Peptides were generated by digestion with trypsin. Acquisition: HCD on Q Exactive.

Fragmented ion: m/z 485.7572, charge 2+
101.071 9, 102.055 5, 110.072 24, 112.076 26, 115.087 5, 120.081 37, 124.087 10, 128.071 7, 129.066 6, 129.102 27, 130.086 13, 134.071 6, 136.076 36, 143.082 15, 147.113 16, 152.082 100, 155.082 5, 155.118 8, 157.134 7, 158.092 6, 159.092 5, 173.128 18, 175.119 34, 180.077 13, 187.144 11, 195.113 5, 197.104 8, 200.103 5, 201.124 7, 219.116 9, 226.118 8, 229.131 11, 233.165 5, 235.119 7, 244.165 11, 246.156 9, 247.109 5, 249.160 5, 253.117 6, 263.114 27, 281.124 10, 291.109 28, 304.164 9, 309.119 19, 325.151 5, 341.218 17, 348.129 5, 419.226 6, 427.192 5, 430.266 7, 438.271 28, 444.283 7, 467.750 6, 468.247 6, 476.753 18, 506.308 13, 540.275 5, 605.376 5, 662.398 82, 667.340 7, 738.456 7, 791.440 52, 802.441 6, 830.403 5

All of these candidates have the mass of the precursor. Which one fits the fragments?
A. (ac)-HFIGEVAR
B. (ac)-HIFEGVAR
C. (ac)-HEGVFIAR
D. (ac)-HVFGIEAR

Select C ((ac)-HEGVFIAR). The matched b and y ions number 4 for A, 4 for B, 8 for C and 4 for D.

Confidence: 0.90
Interpreted peaks: imm(E) = 102.055, imm(H) = 110.072, imm(F) = 120.081, a1 = 152.082, y1-NH3 = 158.092, y1 = 175.119, b1 = 180.077, y2-NH3 = 229.131, y2 = 246.156, a2 = 281.124, b2-H2O = 291.109, int GVF = 304.164, b2 = 309.119, b3-H2O = 348.129, p-H2O++ = 476.753, y4 = 506.308, y5 = 605.376, y6 = 662.398, y7 = 791.440